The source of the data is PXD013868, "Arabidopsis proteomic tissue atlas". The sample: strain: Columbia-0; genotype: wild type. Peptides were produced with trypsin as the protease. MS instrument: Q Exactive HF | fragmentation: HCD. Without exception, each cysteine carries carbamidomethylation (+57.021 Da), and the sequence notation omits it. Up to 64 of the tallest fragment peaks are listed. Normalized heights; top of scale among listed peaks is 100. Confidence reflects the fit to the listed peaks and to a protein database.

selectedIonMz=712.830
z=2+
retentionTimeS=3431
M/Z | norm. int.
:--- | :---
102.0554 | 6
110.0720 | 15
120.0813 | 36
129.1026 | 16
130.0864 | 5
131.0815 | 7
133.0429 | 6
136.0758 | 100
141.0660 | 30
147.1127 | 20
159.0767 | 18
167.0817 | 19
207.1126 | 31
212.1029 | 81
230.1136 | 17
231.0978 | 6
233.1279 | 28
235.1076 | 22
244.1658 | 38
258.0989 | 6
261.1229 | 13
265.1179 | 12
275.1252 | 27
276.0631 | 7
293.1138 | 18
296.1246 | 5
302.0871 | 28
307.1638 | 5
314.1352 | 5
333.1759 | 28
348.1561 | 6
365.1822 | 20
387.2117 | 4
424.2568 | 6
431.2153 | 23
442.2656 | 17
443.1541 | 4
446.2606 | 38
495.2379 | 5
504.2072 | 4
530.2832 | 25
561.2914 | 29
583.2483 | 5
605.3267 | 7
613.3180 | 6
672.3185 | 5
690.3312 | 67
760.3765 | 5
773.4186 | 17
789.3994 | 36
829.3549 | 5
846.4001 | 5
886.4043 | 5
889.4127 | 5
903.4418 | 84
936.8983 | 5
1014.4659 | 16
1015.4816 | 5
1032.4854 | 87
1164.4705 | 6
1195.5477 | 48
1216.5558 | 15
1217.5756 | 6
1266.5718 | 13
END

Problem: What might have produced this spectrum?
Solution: GTAYENVEDLGEK
Confidence in the match: 0.99

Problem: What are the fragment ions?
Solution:
- E immonium, 102.0554
- y1-H2O, 129.1026
- y1-NH3, 130.0864
- a2, 131.0815
- Y immonium, 136.0758
- b2-H2O, 141.0660
- y1, 147.1127
- b2, 159.0767
- int(AY-CO), 207.1126
- b3-H2O, 212.1029
- b3, 230.1136
- int(AY), 235.1076
- int(YE-CO), 265.1179
- int(YE), 293.1138
- y3, 333.1759
- y4, 446.2606
- b5-H2O, 504.2072
- y5, 561.2914
- y6-H2O, 672.3185
- y6, 690.3312
- y7, 789.3994
- y8, 903.4418
- y9-H2O, 1014.4659
- y9, 1032.4854
- y10, 1195.5477

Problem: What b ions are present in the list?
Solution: b2 and b3.

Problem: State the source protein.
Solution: Amine oxidase [copper-containing] gamma 2 (CuAOgamma2, Q9M2B9), residues 451 to 463 (other genes whose proteins hold it: 4).

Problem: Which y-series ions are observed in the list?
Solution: y1, y3, y4, y5, y6, y7, y8, y9 and y10.